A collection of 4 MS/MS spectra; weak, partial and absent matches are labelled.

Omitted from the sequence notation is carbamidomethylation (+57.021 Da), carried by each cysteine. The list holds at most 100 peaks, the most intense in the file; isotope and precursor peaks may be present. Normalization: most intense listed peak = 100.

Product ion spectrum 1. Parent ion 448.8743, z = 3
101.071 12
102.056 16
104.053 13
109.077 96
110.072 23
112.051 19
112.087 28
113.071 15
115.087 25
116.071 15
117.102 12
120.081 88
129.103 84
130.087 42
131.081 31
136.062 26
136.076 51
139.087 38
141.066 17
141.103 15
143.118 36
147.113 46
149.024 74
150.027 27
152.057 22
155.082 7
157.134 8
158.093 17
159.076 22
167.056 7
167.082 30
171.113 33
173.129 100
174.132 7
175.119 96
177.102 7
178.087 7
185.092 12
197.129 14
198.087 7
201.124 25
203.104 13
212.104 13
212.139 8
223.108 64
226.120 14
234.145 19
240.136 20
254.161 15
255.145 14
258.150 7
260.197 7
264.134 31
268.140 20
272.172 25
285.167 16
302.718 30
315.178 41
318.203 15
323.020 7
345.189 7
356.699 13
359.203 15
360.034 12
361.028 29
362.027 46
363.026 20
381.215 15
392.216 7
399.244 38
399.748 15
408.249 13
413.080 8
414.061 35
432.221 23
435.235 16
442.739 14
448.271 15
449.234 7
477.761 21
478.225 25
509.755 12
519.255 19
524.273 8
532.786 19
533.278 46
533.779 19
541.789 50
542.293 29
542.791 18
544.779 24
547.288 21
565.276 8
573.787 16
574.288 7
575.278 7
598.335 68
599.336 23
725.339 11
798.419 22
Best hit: unknown
Observed mass: 1343.601 Da

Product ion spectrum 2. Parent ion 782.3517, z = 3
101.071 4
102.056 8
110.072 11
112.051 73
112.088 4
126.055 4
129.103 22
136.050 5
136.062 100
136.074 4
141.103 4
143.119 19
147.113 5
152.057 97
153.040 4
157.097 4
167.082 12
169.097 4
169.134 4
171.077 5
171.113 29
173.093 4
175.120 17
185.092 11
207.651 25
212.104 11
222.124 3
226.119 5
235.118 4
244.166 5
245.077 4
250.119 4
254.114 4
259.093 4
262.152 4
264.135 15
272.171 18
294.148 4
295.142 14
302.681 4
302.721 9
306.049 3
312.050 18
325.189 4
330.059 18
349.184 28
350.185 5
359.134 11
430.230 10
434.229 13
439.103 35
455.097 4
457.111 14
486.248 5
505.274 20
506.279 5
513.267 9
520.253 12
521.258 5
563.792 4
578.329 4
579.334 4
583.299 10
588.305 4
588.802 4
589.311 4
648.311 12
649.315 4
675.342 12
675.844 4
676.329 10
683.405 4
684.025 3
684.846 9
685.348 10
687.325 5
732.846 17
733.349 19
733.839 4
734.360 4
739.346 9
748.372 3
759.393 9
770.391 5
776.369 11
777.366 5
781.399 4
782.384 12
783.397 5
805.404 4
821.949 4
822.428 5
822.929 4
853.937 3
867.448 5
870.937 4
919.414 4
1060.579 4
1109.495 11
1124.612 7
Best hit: unassigned
Observed mass: 2344.033 Da

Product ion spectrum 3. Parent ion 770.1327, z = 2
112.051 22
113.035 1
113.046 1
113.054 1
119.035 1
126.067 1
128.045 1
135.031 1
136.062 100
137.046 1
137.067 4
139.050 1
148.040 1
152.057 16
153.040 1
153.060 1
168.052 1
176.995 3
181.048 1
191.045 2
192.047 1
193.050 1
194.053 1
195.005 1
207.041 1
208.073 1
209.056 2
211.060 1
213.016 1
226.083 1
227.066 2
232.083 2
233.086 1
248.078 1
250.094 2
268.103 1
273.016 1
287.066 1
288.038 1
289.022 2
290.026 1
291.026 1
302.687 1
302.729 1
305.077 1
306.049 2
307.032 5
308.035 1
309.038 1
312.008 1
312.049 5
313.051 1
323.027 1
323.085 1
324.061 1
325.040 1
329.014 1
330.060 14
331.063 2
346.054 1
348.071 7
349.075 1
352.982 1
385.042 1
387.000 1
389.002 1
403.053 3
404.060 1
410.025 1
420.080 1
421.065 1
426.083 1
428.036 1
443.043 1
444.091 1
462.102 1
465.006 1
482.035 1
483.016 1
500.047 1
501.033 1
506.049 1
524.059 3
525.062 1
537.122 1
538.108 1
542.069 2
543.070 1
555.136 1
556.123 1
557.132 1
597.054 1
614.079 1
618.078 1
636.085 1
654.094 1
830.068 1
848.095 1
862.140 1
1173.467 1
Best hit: unidentified
Observed mass: 1538.251 Da

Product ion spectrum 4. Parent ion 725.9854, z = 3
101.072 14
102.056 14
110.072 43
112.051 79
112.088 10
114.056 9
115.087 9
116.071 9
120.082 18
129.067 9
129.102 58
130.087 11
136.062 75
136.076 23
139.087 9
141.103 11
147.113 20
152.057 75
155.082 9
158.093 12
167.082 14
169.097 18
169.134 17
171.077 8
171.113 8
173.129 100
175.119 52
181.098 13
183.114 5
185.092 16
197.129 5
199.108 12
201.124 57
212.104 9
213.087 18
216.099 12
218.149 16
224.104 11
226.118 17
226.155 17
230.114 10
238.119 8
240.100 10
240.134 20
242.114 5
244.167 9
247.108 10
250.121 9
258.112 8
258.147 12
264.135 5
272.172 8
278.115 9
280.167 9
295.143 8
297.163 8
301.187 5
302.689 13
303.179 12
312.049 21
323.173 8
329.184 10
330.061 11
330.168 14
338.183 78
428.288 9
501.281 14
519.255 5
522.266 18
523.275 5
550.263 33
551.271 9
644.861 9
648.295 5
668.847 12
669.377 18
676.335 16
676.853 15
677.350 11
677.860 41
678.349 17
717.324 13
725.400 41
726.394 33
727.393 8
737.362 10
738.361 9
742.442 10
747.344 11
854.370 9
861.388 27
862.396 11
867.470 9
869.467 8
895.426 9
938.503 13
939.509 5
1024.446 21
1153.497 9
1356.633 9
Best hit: no peptide assigned
Observed mass: 2174.934 Da

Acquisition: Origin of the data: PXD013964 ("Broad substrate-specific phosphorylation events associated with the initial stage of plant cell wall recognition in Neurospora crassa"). The sample originates from Neurospora crassa. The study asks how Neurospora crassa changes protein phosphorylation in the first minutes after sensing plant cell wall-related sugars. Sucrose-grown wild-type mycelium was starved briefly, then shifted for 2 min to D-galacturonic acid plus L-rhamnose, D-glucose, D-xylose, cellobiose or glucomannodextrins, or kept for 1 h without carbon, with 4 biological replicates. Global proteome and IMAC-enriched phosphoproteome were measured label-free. The proteins had been digested by trypsin. Run on Q Exactive.